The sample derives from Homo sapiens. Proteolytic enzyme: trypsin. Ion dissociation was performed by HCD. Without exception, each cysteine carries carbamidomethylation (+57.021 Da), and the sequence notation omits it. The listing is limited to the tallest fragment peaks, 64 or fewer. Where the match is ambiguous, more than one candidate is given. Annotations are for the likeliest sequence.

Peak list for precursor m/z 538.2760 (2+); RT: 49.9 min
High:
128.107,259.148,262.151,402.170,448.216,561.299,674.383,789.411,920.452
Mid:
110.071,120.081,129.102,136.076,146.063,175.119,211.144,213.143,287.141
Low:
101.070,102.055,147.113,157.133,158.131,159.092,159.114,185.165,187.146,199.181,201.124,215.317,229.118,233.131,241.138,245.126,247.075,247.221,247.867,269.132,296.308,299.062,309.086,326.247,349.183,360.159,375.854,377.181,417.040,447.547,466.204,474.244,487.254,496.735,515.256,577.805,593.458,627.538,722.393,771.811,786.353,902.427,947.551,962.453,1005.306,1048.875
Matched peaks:
128.11  a1
175.12  y1
201.12  internal-DL-CO
229.12  internal-DL
245.13  y2-NH3
247.08  internal-MD
259.15  a2
262.15  y2
269.13  b2-H2O
287.14  b2
360.16  internal-MDL
377.18  y3
402.17  b3
448.22  y4
515.26  b4
561.30  y5
674.38  y6
789.41  y7
920.45  y8
Proposed peptides: {"[+42.0106]-LMDLLADSR": "near certain, 99%"}
Modifications: acetylation on the N-terminus
Elemental formula: C45H78N12O16S
Calculated mass: 1074.5379 Da
Mass error: -0.5 ppm
Intensity explained: 77%
Protein match: General vesicular transport factor p115 (USO1, O60763)
Protein's organism: Homo sapiens
Measured neutral mass: 1074.537 Da